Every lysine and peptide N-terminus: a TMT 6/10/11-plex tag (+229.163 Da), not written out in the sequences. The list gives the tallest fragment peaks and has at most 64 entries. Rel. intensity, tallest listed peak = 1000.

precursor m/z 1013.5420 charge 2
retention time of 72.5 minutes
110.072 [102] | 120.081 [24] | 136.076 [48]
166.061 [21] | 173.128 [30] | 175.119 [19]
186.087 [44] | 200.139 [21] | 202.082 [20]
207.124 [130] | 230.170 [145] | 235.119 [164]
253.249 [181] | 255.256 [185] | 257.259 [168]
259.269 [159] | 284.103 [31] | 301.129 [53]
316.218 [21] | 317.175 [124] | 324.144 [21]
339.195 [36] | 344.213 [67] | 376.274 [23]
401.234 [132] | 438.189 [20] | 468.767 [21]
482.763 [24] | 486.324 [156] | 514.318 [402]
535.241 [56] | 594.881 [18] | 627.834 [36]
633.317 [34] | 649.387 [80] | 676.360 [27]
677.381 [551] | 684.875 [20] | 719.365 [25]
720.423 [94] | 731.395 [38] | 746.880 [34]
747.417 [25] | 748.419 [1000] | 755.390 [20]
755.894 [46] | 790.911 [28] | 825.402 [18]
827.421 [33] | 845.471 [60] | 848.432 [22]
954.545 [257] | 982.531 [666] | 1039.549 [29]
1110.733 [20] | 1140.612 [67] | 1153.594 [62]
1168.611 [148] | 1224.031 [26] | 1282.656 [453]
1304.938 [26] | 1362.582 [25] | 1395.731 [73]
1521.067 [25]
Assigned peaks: 110.072 [H immonium], 136.076 [Y immonium], 186.087 [int NA], 202.082 [int NS], 207.124 [int PH-CO], 230.170 [intact tag], 235.119 [int PH], 301.129 [int WN], 316.218 [a_1], 324.144 [int HW], 344.213 [b_1], 401.234 [b_2], 438.189 [int HWN], 486.324 [a_3], 514.318 [b_3], 535.241 [int PHWN], 633.317 [b_9-NH3++], 649.387 [a_4], 677.381 [b_4], 720.423 [a_5], 731.395 [b_5-NH3], 746.880 [b_11-NH3++], 748.419 [b_5], 755.390 [b_11++], 790.911 [b_12++], 845.471 [b_6], 982.531 [b_7], 1140.612 [a_8], 1168.611 [b_8], 1282.656 [b_9], 1395.731 [b_10]
Candidate: NGIYAPHWNINANSLL
Estimated probability: 0.99
Other possibilities: none
Modified residues: only the fixed ones | Elemental formula: C90[13C]4H141N24[15N]O25 | Theoretical neutral mass: 2025.0635 Da | Precursor error: +2.9 ppm | Share of listed intensity explained: 73% | Backbone bonds with an ion: 12 of 15 | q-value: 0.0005 | Observed mass: 2025.069 Da | Order not shown by the fragments: N13-L16

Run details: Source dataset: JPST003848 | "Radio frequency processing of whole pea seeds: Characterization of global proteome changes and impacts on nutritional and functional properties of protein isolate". Material from Lathyrus oleraceus subsp. oleraceus was analysed. The sample: material: seed protein isolate. Peptides were produced with trypsin as the protease. For these measurements the instrument was Q Exactive.